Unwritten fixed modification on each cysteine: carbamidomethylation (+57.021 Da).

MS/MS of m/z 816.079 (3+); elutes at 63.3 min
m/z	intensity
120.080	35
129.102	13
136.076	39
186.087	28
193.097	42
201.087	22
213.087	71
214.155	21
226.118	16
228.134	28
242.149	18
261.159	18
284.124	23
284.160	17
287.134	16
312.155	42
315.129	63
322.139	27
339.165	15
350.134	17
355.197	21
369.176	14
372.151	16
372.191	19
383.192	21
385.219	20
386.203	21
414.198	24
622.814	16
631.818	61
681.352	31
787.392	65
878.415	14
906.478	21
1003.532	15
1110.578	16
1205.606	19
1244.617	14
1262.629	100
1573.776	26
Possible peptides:
  GGAEVQIFAPDVPQMHVIDHTKG, 90%
Calculated monoisotopic mass: 2445.2111 Da
Share of listed intensity explained: 71%
Backbone bonds with an ion: 7 of 22
From protein: Glutamine amidotransferase-like class 1 domain-containing protein 3, mitochondrial (GATD3, P0DPI2)
Taxon: Homo sapiens
Observed mass: 2445.215 Da
Order not shown by the fragments: G1-A3, Q6-A9, P10-D11, P13-M15, H16-G23
Peak labels:
* 906.478 = y8
* 1262.629 = y11
* 631.818 = y11++
* 681.352 = y12++
* 1573.776 = y14
* 787.392 = y14++
* 186.087 = b3
* 315.129 = b4
* 414.198 = b5
* 1244.617 = y11-H2O
* 622.814 = y11-H2O++
* 287.134 = a4
* 386.203 = a5
* 201.087 = internal-AE
* 213.087 = internal-PD
* 214.155 = internal-QI-CO
* 226.118 = internal-PQ
* 228.134 = internal-VQ
* 242.149 = internal-QI
* 261.159 = internal-IF
* 284.124 = internal-APD
* 312.155 = internal-PDV
* 383.192 = internal-APDV
* 120.080 = F immonium

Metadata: The analysed material came from Homo sapiens. Sample details: clinical group: histologically normal; time: adult; material: heart; extract: SDS-PAGE gel protein fractionation; method: gel fractionation, LTQ Orbitrap Elite; fraction: 17. Note that fragmentation was by HCD.